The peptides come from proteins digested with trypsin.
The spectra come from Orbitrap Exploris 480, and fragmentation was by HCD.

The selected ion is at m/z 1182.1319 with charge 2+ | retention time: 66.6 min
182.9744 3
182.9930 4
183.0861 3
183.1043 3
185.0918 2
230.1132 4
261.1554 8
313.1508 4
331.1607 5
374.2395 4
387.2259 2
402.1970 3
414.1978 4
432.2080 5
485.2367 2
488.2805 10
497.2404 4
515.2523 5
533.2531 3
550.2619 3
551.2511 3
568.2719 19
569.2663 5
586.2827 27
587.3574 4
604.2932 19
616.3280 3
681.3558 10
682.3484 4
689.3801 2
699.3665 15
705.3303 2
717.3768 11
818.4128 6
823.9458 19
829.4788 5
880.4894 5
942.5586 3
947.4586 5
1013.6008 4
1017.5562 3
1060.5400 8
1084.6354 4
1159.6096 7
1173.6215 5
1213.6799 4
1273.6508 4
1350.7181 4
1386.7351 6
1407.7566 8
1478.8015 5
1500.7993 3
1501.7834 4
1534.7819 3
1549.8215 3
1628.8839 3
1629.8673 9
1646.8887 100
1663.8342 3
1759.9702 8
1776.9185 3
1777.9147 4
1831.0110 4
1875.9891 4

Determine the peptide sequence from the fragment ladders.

Precursor at m/z 1182.1319 and 2+, hence neutral mass 2362.249 Da.

The y ions, taken from the C-terminus, build up from water plus a proton (19.018):
y2 261.1554: +242.1376 = possibly E + L/I, or K + N
y3 374.2395: +113.0841 = L/I
y4 488.2805: +114.0410 = N
y5 587.3574: +99.0769 = V
y7 829.4788: +242.1214 = possibly E + L/I, or K + N, or N + Q
y8 942.5586: +113.0798 = L/I
y9 1013.6008: +71.0422 = A
y10 1084.6354: +71.0346 = A
y11 1213.6799: +129.0445 = E
y13 1407.7566: +194.0767 = possibly G + H
y14 1478.8015: +71.0449 = A
y15 1549.8215: +71.0200 = A
y16 1646.8887: +97.0672 = P
y17 1759.9702: +113.0815 = L/I
y18 1831.0110: +71.0408 = A
Step from the final y ion to the whole peptide (MH+): 532.25 = unidentified residues

Stepping through the b ions from the N-terminus, beginning from a proton (1.007):
b(n) 331.1607: +330.1534 = unidentified residues
b(n) 432.2080: +101.0473 = T
b(n) 533.2531: +101.0451 = T
b(n) 604.2932: +71.0401 = A
b(n) 717.3768: +113.0836 = L/I
b(n) 1534.7819: +817.4051 = unidentified residues
b(n) 1663.8342: +129.0523 = E
b(n) 1776.9185: +113.0843 = L/I
b(n) 1875.9891: +99.0706 = V

From these steps alone: [330.1534]TTALPAA[194.0767]EAALELVNL[242.1376]. L stands for leucine or isoleucine, which have the same mass.

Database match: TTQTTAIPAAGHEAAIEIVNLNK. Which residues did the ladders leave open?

330.1534 Da is TTQ, whose residues add up to 330.154.
194.0767 Da is GH, whose residues add up to 194.080.
242.1376 Da is NK, whose residues add up to 242.138.
The peptide's calculated mass is 2362.249 Da.

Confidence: 99%
Interpreted peaks: y16+ 1646.8887 | b6-H2O+ 586.2827 | b6+ 604.2932 | y16++ 823.9458 | b7-H2O+ 699.3665 | b7+ 717.3768 | y4+ 488.2805 | y16-NH3+ 1629.8673 | y13+ 1407.7566 | y2+ 261.1554 | y17+ 1759.9702 | b3+ 331.1607 | y17++ 880.4894 | parent-NH3++ 1173.6215 | y14+ 1478.8015 | y7+ 829.4788 | b5-H2O+ 515.2523 | b4+ 432.2080 | b3-H2O+ 313.1508 | y5+ 587.3574 | y18+ 1831.0110 | y10+ 1084.6354 | b18+ iso1 1777.9147 | b19+ 1875.9891 | y11+ 1213.6799 | y3+ 374.2395 | b4-H2O+ 414.1978 | TQ internal 230.1132 | y9+ 1013.6008 | y16-H2O+ 1628.8839 | y8+ 942.5586 | b17+ 1663.8342 | b16+ 1534.7819 | QTTA internal 402.1970 | b18+ 1776.9185 | y15+ 1549.8215 | b5+ 533.2531 | TTAI internal 387.2259 | a7+ 689.3801 | b2-H2O+ 185.0918